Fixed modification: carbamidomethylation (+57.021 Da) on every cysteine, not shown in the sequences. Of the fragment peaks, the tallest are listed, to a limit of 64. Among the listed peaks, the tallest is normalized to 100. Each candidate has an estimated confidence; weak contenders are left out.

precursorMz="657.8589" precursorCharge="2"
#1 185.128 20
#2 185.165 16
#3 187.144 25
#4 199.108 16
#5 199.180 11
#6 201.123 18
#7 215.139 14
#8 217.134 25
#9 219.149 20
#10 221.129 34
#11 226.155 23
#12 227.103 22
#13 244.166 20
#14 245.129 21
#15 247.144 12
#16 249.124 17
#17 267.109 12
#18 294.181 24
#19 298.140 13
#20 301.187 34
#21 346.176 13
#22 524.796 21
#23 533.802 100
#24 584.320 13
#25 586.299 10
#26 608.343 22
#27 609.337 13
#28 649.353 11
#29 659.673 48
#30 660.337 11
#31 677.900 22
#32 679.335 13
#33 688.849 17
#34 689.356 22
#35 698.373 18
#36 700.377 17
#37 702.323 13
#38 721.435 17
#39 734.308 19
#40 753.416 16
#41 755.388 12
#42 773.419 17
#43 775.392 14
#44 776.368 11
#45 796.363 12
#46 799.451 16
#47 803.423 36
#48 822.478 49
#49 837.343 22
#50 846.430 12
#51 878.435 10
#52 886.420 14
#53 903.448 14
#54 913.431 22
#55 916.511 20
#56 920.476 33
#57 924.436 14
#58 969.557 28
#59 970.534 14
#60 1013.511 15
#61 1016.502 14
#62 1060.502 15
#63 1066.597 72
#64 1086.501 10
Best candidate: FTPFTLGKEFK
Certainty: firm, 99%
Molecular formula: C65H95N13O16; Theoretical neutral mass: 1313.7020 Da; Explained intensity: 33%; Backbone bonds with an ion: 7 of 10; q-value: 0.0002; Neutral mass: 1313.703 Da; Order not shown by the fragments: G7-E9, F10-K11
What each peak is:
m/z 294.181: y_2
m/z 608.343: y_5
m/z 721.435: y_6
m/z 822.478: y_7
m/z 969.557: y_8
m/z 1066.597: y_9
m/z 533.802: y_9 2+
m/z 584.320: y_10 2+
m/z 249.124: b_2
m/z 346.176: b_3
m/z 524.796: y_9-H2O 2+
m/z 689.356: b_6-H2O
m/z 221.129: a_2
m/z 649.353: precursor-NH3 2+

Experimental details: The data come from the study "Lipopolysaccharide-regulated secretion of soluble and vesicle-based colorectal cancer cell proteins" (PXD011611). Material from Homo sapiens was analysed. The sample: health: colorectal cancer. Proteins were digested with trypsin. Data were collected with HCD fragmentation on Q Exactive.